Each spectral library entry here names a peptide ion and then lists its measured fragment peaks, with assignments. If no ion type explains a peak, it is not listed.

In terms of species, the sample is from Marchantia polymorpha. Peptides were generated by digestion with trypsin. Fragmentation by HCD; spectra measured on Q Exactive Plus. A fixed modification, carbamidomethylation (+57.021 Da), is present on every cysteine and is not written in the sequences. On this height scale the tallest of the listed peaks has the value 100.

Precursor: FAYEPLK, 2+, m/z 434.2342
102.055 5 immonium E
120.081 100 immonium F
129.102 12 y1-H2O
130.086 8 y1-NH3
136.075 16 immonium Y
147.112 19 y1
183.149 5 internal PL-CO
191.117 30 a2
207.112 4 internal AY-CO
211.142 6 internal PL
219.113 12 b2
235.107 4 internal AY
260.196 7 y2
293.113 3 internal YE
357.249 43 y3
468.281 4 y4-H2O
486.288 3 y4
649.354 23 y5
720.391 21 y6
Confidence: secure

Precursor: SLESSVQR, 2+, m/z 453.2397
102.055 4 immonium E
159.113 2 internal SV-CO
173.128 100 a2
175.119 9 y1
187.108 1 internal SV
199.071 1 internal ES-H2O
201.123 28 b2
215.138 3 internal LE-CO
217.081 1 internal ES
243.134 2 internal LE
286.151 4 y2-NH3
303.177 7 y2
330.164 2 b3
402.247 4 y3
489.277 9 y4
576.309 38 y5
687.342 9 y6-H2O
705.351 65 y6
Confidence: secure

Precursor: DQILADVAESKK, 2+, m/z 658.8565
129.102 5 y1-H2O
147.112 4 y1
199.180 4 internal IL-CO
216.097 6 a2
216.132 3 internal SK
226.081 6 b2-H2O
227.066 9 b2-NH3
227.174 3 internal IL
244.092 100 b2
275.206 2 y2
329.182 3 a3
340.149 3 b3-NH3
357.176 34 b3
362.239 6 y3
470.259 6 b4
491.282 4 y4
537.314 7 y10++
562.318 7 y5
592.829 3 y11-NH3++
661.385 10 y6
776.414 18 y7
847.450 41 y8
960.533 52 y9
1073.616 23 y10
Confidence: secure